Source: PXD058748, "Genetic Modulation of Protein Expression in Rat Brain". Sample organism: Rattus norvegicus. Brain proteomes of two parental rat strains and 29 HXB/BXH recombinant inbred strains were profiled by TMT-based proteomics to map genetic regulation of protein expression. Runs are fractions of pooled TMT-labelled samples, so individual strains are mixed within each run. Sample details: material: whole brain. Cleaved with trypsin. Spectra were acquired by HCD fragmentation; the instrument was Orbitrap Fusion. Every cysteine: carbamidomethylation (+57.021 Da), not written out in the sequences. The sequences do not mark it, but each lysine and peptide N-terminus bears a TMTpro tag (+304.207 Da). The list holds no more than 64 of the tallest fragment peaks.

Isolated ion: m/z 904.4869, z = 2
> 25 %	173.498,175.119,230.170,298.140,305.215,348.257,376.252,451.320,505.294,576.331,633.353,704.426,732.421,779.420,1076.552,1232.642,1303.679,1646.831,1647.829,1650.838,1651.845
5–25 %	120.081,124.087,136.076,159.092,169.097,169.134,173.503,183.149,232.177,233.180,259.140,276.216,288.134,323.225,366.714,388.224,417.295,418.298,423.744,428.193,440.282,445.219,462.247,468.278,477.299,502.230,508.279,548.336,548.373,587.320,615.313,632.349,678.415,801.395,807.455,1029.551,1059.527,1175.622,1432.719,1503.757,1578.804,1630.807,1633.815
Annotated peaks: Imm-F 120.081, Imm-W 159.092, int(PA) 169.097, y1 175.119, y2-NH3 259.140, int(WT) 288.134, int(PAE) 298.140, tag ion 305.215, a1 348.257, b1 376.252, y3-NH3 445.219, y3 462.247, a2 477.299, int(PAEFG) 502.230, b2 505.294, a3 548.336, b3 576.331, int(PAEFGI) 615.313, y5 632.349, b4 633.353, a5 704.426, b5 732.421, y6 779.420, b8 1029.551, y9-NH3 1059.527, y9 1076.552, y10 1175.622, y11 1232.642, y12 1303.679, y13 1432.719
Plausible peptides:
- AEAGVPAEFGIWTR (prob. 0.99)
Theoretical neutral mass: 1806.9589 Da | Precursor mass error: +0.2 ppm | Backbone bonds with an ion: 9 of 13 | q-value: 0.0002 | From protein: Filamin A (Flna, A0A8I5ZV49) | Position in protein: 2251-2264 | Protein's organism: Rattus norvegicus | Measured neutral mass: 1806.959 Da | Residues whose order the peaks leave open: P6-E8, G10-I11, W12-T13